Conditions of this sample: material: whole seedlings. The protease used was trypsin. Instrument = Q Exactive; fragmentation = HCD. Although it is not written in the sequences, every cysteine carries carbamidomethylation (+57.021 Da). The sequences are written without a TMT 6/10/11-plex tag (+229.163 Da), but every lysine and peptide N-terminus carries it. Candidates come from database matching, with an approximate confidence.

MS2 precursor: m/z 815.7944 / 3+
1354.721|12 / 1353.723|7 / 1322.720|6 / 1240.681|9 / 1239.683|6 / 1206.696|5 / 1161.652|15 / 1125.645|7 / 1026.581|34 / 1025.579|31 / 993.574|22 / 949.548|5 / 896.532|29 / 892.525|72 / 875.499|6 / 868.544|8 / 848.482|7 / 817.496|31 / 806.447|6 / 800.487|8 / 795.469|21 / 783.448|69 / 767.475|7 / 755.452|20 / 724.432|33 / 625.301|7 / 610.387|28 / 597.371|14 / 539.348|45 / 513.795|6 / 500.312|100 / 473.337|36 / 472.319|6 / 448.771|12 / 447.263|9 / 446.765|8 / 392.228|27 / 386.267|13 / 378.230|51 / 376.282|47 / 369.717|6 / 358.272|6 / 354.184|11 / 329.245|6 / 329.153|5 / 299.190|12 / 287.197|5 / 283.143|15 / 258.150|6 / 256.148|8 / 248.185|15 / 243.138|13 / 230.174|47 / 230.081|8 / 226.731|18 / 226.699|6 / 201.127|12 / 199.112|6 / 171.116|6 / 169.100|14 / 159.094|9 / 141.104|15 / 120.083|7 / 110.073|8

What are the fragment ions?
376.282 y1 +K, 539.348 y2 +Y, 610.387 y3 +A, 724.432 y4 +N, 795.469 y5 +A, 892.525 y6 +P, 446.765 y6++, 993.574 y7 +T, 1206.696 y10 +GGV, 287.197 b1 +G, 386.267 b2 +V, 500.312 b3 +N, 597.371 b4 +P, 783.448 b5 +W, 896.532 b6 +I, 1025.579 b7 +E, 1239.683 b9 +VD, 1353.723 b11 +GG, 875.499 y6-NH3, 358.272 a2, 472.319 a3, 755.452 a5, 868.544 a6, 141.104 internal PA-CO, 169.100 internal PA, 171.116 internal TP-CO, 199.112 internal TP, 201.127 internal VT, 230.081 internal DGG, 243.138 internal IE, 258.150 internal GVT, 283.143 internal PAN, 329.153 internal VDGG, 354.184 internal PANA, 159.094 imm W, 230.174 intact tag, 447.263 y6++ 13C, 1026.581 b7 13C, 1240.681 b9 13C

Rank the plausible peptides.
GVNPWIEVDGGVTPANAYK, probability 99%